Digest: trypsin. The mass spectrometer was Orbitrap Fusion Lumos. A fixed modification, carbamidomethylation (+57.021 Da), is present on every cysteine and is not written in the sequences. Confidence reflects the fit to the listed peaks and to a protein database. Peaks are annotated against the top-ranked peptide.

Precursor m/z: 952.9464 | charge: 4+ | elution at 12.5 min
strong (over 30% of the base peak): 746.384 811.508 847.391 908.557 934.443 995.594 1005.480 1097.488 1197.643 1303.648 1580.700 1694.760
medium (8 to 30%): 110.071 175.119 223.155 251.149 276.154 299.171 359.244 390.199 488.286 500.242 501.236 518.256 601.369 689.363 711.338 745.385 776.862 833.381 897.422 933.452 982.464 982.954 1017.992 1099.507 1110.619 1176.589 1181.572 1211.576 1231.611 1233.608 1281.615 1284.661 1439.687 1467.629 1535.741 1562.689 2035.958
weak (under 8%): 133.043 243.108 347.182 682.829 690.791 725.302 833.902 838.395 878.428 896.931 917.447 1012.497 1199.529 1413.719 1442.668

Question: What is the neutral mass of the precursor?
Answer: 3807.756 Da = 4 × (m/z − 1.00728).

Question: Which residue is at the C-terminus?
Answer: Arginine (R)

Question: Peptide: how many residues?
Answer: 36 residues in total.

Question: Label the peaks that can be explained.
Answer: 110.07 = immonium H | 133.04 = immonium C(cam) | 175.12 = y1 | 223.16 = a2 | 243.11 = internal NGA | 251.15 = b2 | 347.18 = b3-H2O | 359.24 = y3 | 488.29 = y4 | 601.37 = y5 | 690.79 = b13^2+ | 725.30 = b14-H2O^2+ | 811.51 = y7 | 838.40 = b16-H2O^2+ | 847.39 = b16^2+ | 896.93 = b17^2+ | 908.56 = y8 | 982.46 = b19^2+ | 995.59 = y9 | 1005.48 = y29^3+ | 1017.99 = b20^2+ | 1110.62 = y10 | 1197.64 = y11 | 1284.66 = y12 | 1467.63 = b14 | 1562.69 = b15-H2O | 1580.70 = b15

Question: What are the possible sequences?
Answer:
- HLNGEEDAGGREDSILVNGACSDQSSDSPPILEAIR, probability 99%